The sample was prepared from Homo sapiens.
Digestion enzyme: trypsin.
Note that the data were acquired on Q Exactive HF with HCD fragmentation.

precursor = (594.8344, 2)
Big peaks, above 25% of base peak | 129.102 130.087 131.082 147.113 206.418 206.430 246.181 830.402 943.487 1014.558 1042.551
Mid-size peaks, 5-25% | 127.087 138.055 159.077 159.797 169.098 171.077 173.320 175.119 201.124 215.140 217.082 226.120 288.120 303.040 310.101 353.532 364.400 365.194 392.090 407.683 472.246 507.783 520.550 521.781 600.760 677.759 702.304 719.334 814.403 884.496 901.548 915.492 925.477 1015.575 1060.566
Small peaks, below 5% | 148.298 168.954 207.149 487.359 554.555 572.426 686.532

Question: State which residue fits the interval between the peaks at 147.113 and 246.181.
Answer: For a gap of 99.068, the match is valine (V), with residue mass 99.068.

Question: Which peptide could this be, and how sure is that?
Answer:
* SAEEREKLVK [very strong]

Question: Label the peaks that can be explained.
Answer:
- y1-18, 129.102
- y1-17, 130.087
- a2, 131.082
- y1, 147.113
- b2, 159.077
- y2, 246.181
- b3, 288.120
- b8^2+, 472.246
- y4, 487.359
- b9^2+, 521.781
- b6, 702.304
- b7, 830.402
- y7, 901.548
- a8, 915.492
- b8-18, 925.477
- b8, 943.487
- a9, 1014.558
- b9, 1042.551

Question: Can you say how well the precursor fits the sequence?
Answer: A theoretical m/z of 594.8328 puts the error at +2.7 ppm.

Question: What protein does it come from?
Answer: T-complex protein 1 subunit zeta (CCT6A, P40227), residues 252 to 261.

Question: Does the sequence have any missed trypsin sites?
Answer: The chain stayed uncut after R5 and K7, which makes 2.